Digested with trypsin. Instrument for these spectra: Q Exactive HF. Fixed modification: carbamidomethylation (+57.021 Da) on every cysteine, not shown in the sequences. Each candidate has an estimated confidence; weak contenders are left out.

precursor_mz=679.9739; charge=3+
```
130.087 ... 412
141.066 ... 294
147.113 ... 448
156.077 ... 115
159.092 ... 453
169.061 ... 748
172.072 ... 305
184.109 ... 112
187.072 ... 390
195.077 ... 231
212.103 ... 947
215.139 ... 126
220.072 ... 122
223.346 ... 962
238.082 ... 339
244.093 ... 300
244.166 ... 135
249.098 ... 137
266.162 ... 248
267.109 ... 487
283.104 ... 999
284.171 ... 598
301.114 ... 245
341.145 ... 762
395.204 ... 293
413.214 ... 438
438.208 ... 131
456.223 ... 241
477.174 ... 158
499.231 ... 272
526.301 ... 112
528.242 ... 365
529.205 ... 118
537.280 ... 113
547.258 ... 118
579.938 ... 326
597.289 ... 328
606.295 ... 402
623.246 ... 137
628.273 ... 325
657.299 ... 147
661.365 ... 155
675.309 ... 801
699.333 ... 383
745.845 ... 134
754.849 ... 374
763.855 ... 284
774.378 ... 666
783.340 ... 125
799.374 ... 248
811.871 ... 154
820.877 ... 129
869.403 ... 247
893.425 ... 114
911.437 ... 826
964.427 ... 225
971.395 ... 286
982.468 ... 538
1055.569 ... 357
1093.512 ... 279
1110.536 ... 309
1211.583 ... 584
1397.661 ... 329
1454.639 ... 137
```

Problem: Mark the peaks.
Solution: 147.113 is y1+ | 284.171 is y2+ | 413.214 is y3+ | 528.242 is y4+ | 675.309 is y5+ | 774.378 is y6+ | 911.437 is y7+ | 456.223 is y7++ | 982.468 is y8+ | 1110.536 is y9+ | 1211.583 is y10+ | 606.295 is y10++ | 1397.661 is y11+ | 699.333 is y11++ | 763.855 is y12++ | 820.877 is y13++ | 869.403 is y14++ | 579.938 is y14+++ | 187.072 is b2+ | 301.114 is b3+ | 130.087 is y1-NH3+ | 266.162 is y2-H2O+ | 395.204 is y3-H2O+ | 657.299 is y5-H2O+ | 893.425 is y7-H2O+ | 1093.512 is y9-NH3+ | 547.258 is y9-NH3++ | 597.289 is y10-H2O++ | 754.849 is y12-H2O++ | 811.871 is y13-H2O++ | 169.061 is b2-H2O+ | 283.104 is b3-H2O+ | 623.246 is b6-H2O+ | 172.072 is internal-GN | 184.109 is internal-NP-CO | 212.103 is internal-NP | 244.093 is internal-NE | 249.098 is internal-EH-H2O | 267.109 is internal-EH | 341.145 is internal-PNE | 438.208 is internal-TQAH | 499.231 is internal-HVFD | 529.205 is internal-FDEH | 628.273 is internal-PNEWT | 159.092 is W immonium

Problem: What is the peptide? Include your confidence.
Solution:
1) EGNPNEWTQAHVFDEHK (99%)